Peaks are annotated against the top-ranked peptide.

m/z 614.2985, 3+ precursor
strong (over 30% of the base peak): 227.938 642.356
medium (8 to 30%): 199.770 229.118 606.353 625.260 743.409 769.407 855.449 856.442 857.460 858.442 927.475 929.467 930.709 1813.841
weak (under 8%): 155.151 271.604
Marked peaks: y_5 = 642.36; y_8 = 929.47; y_6 = 743.41; y_7 = 858.44; b_5 = 625.26
Ranked matches:
#1 M[Oxidation]LSNYSTVADTPEIQR [90%]
Mods: oxidation on M1; Chemical formula: C77H125N21O29S; Error: +3.5 ppm; Backbone bonds with an ion: 5 of 15; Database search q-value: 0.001

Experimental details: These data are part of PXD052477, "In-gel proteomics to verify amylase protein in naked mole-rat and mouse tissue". Organisms in this study: Mus musculus and Heterocephalus glaber. Experimental condition: extract: in-gel tryptic digest. enzyme=trypsin. Fragment spectra were generated by HCD and measured on Orbitrap Exploris 480.